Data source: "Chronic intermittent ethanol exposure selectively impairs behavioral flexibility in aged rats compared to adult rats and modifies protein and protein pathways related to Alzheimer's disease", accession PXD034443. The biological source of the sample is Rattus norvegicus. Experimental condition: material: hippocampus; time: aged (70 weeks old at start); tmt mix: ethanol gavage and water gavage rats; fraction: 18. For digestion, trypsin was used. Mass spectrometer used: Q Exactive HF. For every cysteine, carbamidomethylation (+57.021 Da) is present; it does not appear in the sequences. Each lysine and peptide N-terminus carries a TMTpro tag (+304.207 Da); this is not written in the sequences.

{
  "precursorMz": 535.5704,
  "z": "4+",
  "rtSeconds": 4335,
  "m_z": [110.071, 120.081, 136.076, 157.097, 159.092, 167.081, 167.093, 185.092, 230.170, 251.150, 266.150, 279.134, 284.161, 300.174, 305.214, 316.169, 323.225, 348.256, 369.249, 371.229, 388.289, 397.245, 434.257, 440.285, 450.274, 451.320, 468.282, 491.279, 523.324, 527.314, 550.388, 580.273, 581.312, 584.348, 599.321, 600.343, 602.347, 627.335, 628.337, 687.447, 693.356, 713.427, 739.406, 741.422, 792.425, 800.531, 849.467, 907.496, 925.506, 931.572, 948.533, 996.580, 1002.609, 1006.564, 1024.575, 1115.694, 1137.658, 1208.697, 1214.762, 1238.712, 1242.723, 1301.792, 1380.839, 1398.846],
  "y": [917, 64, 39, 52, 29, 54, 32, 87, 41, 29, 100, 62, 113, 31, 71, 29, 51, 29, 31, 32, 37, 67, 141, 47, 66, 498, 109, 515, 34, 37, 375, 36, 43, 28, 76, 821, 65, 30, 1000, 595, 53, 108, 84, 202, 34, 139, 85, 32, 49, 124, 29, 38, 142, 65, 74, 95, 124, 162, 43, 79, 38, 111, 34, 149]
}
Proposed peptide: EGHLPSVLAMIHVK [0.99]
Molecular formula: C85[13C]14H165N21[15N]4O24S
Precursor mass error: -0.3 ppm
Bond coverage: 13 of 13
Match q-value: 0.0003
Neutral mass: 2138.252 Da
Ion assignments: 451.320 y(1), 550.388 y(2), 687.447 y(3), 800.531 y(4), 931.572 y(5), 1002.609 y(6), 1115.694 y(7), 1214.762 y(8), 1301.792 y(9), 1398.846 y(10), 434.257 b(1), 491.279 b(2), 628.337 b(3), 741.422 b(4), 925.506 b(6), 1024.575 b(7), 1137.658 b(8), 1208.697 b(9), 1380.839 y(10)-H2O, 907.496 b(6)-H2O, 1006.564 b(7)-H2O, 600.343 a(3), 713.427 a(4), 996.580 a(7), 157.097 internal-PS-CO, 167.081 internal-PS-H2O, 185.092 internal-PS, 251.150 internal-HL, 266.150 internal-PSV-H2O, 284.161 internal-PSV, 316.169 internal-LAM, 371.229 internal-SVLA, 397.245 internal-LPSV, 468.282 internal-PSVLA, 599.321 internal-PSVLAM, 110.071 imm(H), 305.214 cleaved tag